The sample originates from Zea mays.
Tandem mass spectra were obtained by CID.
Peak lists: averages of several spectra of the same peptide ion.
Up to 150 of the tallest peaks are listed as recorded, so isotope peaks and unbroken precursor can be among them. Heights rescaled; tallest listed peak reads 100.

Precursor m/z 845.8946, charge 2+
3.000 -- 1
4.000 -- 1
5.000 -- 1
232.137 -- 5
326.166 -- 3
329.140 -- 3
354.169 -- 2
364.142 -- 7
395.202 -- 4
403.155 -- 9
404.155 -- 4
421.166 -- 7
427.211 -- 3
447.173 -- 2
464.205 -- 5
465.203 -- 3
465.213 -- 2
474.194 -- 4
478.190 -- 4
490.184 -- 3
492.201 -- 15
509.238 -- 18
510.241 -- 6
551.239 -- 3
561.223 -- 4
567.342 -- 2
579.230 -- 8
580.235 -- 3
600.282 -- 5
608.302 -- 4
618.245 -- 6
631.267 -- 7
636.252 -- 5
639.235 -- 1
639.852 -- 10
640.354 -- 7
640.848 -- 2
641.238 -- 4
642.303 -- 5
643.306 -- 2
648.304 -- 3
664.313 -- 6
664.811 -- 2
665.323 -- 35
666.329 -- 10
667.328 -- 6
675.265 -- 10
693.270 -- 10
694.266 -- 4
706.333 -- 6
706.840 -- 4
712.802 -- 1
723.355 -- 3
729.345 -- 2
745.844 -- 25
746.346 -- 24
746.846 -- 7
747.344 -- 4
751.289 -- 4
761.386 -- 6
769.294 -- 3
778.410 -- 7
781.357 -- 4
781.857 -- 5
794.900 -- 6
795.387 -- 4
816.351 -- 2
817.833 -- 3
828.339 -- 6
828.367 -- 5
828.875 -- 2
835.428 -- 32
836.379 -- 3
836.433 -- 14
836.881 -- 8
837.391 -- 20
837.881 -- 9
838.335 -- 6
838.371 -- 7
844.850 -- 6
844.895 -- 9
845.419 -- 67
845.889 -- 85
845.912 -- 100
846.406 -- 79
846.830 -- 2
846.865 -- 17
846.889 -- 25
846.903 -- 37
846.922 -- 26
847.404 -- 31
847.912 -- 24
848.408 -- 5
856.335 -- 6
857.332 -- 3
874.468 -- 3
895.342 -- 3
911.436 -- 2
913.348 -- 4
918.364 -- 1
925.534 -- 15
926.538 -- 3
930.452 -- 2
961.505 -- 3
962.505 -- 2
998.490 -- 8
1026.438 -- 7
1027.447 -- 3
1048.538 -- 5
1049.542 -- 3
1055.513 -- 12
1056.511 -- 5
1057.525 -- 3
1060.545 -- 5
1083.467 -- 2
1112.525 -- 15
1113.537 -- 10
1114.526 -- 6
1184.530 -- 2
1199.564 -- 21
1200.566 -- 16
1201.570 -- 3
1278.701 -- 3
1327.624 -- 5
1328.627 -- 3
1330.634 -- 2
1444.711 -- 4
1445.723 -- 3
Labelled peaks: 232.137 y2 +GR, 395.202 y3 +Y, 509.238 y4 +N, 608.302 y5 +V, 665.323 y6 +G, 778.410 y7 +L, 835.428 y8 +G, 998.490 y9 +Y, 1055.513 y10 +G, 1112.525 y11 +G, 1199.564 y12 +S, 600.282 y12²⁺, 1327.624 y14 +GA, 664.313 y14²⁺, 745.844 y15²⁺ +Y, 781.357 y16²⁺ +A, 364.142 b3 +EAY, 421.166 b4 +G, 492.201 b5 +A, 579.230 b6 +S, 636.252 b7 +G, 693.270 b8 +G, 856.335 b9 +Y, 913.348 b10 +G, 1026.438 b11 +L, 1083.467 b12 +G, 648.304 y6-NH3, 761.386 y7-NH3, 403.155 b4-H2O, 474.194 b5-H2O, 561.223 b6-H2O, 618.245 b7-H2O, 675.265 b8-H2O, 838.335 b9-H2O, 895.342 b10-H2O, 464.205 a5, 551.239 a6, 828.339 a9, 836.881 prec-H2O²⁺, 845.889 prec²⁺, 404.155 b4-H2O+i, 465.213 a5+i, 510.241 y4+i, 580.235 b6+i, 664.811 y14²⁺+i, 666.329 y6+i, 667.328 y6+2i, 694.266 b8+i, 746.346 y15²⁺+i, 746.846 y15²⁺+2i, 747.344 y15²⁺+3i, 781.857 y16²⁺+i, 836.433 y8+i, 857.332 b9+i, 1027.447 b11+i, 1056.511 y10+i, 1057.525 y10+2i, 1113.537 y11+i, 1114.526 y11+2i, 1200.566 y12+i, 1201.570 y12+2i, 1328.627 y14+i
Call: EAYGASGGYGLGVNYGR, secure, 99%
PTMs: none; Calculated mass: 1689.7747 Da; Cleavages seen: 15 of 16; Order taken from the database: G16-R17